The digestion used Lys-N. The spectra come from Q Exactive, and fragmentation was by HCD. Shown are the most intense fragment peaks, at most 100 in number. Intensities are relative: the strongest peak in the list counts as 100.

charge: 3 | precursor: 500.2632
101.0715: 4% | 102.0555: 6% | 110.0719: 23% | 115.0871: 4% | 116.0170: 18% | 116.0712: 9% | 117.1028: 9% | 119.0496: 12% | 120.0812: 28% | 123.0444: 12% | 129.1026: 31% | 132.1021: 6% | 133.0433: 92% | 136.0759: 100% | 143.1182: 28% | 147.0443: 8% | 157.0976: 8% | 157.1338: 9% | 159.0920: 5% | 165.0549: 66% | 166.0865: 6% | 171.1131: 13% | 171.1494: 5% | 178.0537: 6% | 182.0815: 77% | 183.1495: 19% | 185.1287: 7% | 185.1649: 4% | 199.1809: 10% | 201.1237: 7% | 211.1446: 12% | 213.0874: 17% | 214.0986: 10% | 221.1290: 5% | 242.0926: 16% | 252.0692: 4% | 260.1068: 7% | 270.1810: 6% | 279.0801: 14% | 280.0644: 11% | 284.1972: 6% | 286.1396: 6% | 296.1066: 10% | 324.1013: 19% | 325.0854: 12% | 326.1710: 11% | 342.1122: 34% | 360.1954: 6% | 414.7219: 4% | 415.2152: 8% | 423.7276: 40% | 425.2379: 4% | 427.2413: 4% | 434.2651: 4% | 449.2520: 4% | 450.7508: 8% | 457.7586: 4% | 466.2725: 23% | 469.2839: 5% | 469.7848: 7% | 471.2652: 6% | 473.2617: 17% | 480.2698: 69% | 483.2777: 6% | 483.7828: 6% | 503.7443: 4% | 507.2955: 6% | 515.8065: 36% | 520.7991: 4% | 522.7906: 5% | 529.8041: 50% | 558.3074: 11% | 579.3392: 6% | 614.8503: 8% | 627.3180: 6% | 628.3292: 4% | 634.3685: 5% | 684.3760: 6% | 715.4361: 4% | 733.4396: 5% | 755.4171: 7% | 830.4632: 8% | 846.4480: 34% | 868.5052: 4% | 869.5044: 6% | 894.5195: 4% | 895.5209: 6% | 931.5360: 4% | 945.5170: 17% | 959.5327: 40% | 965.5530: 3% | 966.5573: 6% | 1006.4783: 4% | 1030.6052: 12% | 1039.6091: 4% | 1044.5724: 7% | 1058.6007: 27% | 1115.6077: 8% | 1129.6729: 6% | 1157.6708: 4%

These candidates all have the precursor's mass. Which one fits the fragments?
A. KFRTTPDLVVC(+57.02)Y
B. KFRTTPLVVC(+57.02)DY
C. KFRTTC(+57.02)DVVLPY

The answer is KFRTTPDLVVC(+57.02)Y, option A. Matched b and y ions: 11 for A, 2 for B and 2 for C.

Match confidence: secure, 99%
Peak assignments:
182.0815 → y1
342.1122 → y2
634.3685 → b5
846.4480 → b7
423.7276 → b7^2+
959.5327 → b8
480.2698 → b8^2+
1058.6007 → b9
529.8041 → b9^2+
1157.6708 → b10
579.3392 → b10^2+
324.1013 → y2-H2O
414.7219 → b7-H2O^2+
415.2152 → b7-NH3^2+
471.2652 → b8-H2O^2+
520.7991 → b9-H2O^2+
931.5360 → a8
1030.6052 → a9
1129.6729 → a10
326.1710 → int PDL
425.2379 → int PDLV
120.0812 → immonium F
133.0433 → immonium C(cam)
136.0759 → immonium Y